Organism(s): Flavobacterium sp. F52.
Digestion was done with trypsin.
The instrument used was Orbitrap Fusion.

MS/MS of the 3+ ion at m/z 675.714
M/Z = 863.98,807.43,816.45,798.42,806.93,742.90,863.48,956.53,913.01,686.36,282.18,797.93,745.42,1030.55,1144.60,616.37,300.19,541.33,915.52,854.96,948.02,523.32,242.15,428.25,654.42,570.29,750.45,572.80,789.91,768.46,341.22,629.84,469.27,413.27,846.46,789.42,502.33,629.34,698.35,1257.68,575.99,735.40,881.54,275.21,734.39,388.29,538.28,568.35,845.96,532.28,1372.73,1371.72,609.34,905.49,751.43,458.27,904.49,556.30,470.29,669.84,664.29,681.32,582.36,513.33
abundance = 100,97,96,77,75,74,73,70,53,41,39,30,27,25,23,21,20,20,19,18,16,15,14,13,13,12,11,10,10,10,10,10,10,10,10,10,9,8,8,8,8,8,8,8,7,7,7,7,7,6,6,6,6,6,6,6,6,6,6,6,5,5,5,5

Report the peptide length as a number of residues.
18 residues.

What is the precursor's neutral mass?
2024.120 Da, which is the difference m/z − 1.00728 multiplied by 3.

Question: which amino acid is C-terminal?
Lysine (K).

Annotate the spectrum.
{"242.15": "int. IQ", "275.21": "y2", "282.18": "b3-H2O", "300.19": "b3", "341.22": "int. VIQ", "388.29": "y3", "413.27": "b4", "428.25": "int. SVIQ", "458.27": "y8++", "469.27": "int. IQLN", "502.33": "y4", "523.32": "b5-H2O", "541.33": "b5", "572.80": "y10++", "575.99": "y15+++", "616.37": "y5", "629.34": "y11++", "629.84": "y11++ isotope", "654.42": "b6", "686.36": "y12++", "734.39": "y13-NH3++", "742.90": "y13++", "745.42": "y6", "750.45": "b7-H2O", "751.43": "b7-NH3", "768.46": "b7", "797.93": "y14-H2O++", "798.42": "y14-NH3++", "806.93": "y14++", "807.43": "y14++ isotope", "816.45": "y7", "854.96": "y15-NH3++", "863.48": "y15++", "863.98": "y15++ isotope", "881.54": "b8", "904.49": "y16-NH3++", "913.01": "y16++", "915.52": "y8", "948.02": "y17-NH3++", "956.53": "y17++", "1030.55": "y9", "1144.60": "y10", "1257.68": "y11", "1371.72": "y12", "1372.73": "y12 isotope"}

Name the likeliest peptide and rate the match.
ISVIQLNLNDVAENNLKK [firm]